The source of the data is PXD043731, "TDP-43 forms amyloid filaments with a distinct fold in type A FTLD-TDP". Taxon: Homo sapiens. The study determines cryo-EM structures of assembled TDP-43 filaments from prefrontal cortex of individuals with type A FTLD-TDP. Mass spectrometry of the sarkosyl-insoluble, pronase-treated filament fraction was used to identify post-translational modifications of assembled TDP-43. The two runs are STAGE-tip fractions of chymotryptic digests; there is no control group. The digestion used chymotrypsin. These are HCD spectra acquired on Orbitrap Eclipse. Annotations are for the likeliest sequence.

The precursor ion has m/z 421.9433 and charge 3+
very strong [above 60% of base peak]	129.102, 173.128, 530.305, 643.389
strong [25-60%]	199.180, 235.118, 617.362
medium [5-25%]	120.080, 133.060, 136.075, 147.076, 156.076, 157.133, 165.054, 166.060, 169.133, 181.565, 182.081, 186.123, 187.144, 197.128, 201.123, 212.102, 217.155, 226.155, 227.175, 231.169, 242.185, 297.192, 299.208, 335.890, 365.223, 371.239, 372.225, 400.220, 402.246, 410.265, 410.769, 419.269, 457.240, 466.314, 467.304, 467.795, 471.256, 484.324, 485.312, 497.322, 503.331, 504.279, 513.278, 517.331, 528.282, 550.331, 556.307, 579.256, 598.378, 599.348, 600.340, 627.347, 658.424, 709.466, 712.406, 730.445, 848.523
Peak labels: 231.169 [y2]; 186.123 [b2]; 371.239 [b4]; 484.324 [b5]; 709.466 [b7]; 419.269 [b8^2+]; 467.795 [b9^2+]; 517.331 [b10^2+]; 466.314 [b5-18]; 467.304 [b5-17]; 410.265 [b8-18^2+]
Best match: GKGKLPKQPVIV, probability 0.90
Modified residues: none
Error: +0.5 ppm
Explained intensity: 11%
Bond coverage: 7 of 11
Species: Homo sapiens
Neutral mass: 1262.808 Da
Termini: one end was not made by the enzyme